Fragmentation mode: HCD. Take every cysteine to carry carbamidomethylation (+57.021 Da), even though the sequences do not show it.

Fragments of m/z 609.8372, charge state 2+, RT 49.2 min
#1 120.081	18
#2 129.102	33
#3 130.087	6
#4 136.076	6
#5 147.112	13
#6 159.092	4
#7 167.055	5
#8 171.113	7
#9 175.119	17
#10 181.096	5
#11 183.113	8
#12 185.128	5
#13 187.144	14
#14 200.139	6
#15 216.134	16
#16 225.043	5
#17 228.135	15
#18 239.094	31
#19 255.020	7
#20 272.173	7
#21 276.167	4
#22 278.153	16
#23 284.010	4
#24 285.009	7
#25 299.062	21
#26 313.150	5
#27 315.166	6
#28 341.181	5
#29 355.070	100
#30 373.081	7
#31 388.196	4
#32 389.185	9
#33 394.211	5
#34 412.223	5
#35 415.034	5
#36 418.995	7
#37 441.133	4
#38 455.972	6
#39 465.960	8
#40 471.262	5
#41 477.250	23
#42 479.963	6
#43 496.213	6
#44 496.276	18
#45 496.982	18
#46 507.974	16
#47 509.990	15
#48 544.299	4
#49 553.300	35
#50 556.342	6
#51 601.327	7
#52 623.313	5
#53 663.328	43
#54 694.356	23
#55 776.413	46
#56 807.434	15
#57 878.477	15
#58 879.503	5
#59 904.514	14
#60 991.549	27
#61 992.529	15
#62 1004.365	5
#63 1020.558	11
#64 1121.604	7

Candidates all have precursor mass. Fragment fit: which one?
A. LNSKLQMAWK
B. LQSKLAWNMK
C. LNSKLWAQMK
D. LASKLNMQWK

Best fit: C

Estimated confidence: 0.99
Assignments:
129.102,y1-H2O
130.087,y1-NH3
147.112,y1
159.092,immonium W
200.139,a2
228.135,b2
278.153,y2
315.166,b3
389.185,y3-NH3
471.262,b8(2+)
477.250,y4
496.276,y8(2+)
544.299,y9-H2O(2+)
553.300,y9(2+)
556.342,b5
601.327,p-NH3(2+)
663.328,y5
776.413,y6
904.514,y7
991.549,y8